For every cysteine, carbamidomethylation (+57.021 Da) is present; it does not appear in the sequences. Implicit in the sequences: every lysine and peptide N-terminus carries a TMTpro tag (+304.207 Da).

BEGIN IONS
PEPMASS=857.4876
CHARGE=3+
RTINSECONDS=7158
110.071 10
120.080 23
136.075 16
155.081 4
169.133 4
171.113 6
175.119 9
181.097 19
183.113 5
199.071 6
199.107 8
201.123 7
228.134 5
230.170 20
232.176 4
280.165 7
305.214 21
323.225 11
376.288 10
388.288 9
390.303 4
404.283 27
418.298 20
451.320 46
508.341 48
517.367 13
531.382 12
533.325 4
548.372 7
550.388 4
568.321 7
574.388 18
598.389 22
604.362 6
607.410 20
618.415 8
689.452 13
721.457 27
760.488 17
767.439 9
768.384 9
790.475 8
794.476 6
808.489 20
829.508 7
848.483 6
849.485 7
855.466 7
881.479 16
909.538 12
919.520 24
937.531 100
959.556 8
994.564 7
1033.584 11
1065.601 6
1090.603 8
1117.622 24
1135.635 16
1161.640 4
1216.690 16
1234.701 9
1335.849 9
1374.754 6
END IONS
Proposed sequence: VLGFSEPTVVTAALNCVGK, probability 0.99
Modified residues: only the fixed ones
Theoretical neutral mass: 2569.4435 Da
Precursor mass error: -1.0 ppm
Organism: Mus musculus
Precursor neutral mass: 2569.441 Da
Stretches of unproven order: P7-T8, V10-A12
Explained peaks: {"120.080": "immonium F", "171.113": "LG internal", "181.097": "PT-18 internal", "183.113": "TV-18 internal", "199.107": "PT internal", "201.123": "TV internal", "228.134": "LN internal", "305.214": "cleaved tag", "376.288": "a1", "404.283": "b1", "451.320": "y1", "508.341": "y2", "517.367": "b2", "574.388": "b3", "607.410": "y3", "721.457": "b4", "767.439": "y4", "790.475": "b5-18", "808.489": "b5", "881.479": "y5", "909.538": "a6", "919.520": "b6-18", "937.531": "b6", "994.564": "y6", "1065.601": "y7", "1117.622": "b8-18", "1135.635": "b8", "1216.690": "b9-18", "1234.701": "b9"}

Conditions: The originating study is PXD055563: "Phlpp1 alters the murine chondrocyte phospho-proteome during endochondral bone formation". This sample is of Mus musculus origin. Sample conditions: material: chondrocytes; extract: total protein (unenriched); fraction: 07. Cleavage enzyme: trypsin. MS instrument: Orbitrap Fusion Lumos.